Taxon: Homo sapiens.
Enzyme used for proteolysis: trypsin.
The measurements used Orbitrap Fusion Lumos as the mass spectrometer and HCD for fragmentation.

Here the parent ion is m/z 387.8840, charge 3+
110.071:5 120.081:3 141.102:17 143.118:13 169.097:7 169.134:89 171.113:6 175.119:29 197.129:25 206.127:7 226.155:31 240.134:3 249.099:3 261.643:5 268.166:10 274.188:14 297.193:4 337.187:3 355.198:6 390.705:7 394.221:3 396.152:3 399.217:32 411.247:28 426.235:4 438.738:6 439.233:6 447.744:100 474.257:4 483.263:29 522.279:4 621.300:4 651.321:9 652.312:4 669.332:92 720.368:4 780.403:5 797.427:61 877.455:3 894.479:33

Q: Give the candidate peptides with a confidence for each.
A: PVAPKEEHVR
Chance of being right: 99%

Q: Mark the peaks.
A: [(175.119, "y1"), (274.188, "y2"), (411.247, "y3"), (206.127, "y3++"), (669.332, "y5"), (797.427, "y6"), (399.217, "y6++"), (894.479, "y7"), (447.744, "y7++"), (483.263, "y8++"), (197.129, "b2"), (268.166, "b3"), (394.221, "y3-NH3"), (522.279, "y4-H2O"), (261.643, "y4-H2O++"), (651.321, "y5-H2O"), (652.312, "y5-NH3"), (780.403, "y6-NH3"), (390.705, "y6-NH3++"), (877.455, "y7-NH3"), (438.738, "y7-H2O++"), (439.233, "y7-NH3++"), (474.257, "y8-H2O++"), (169.134, "a2"), (141.102, "internal AP-CO"), (143.118, "internal VA-CO"), (169.097, "internal AP"), (171.113, "internal VA"), (226.155, "internal PK"), (297.193, "internal APK"), (337.187, "internal PKE-H2O"), (355.198, "internal PKE"), (396.152, "internal EEH"), (426.235, "internal APKE"), (621.300, "internal PKEEH"), (720.368, "internal PKEEHV"), (110.071, "Imm-H")]

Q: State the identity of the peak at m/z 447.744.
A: What appears at m/z 447.744 is y7++, namely the last 7 residues (PKEEHVR), charge 2+.

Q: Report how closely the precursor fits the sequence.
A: That is an error of 0.0 ppm, since the calculated m/z is 387.8840.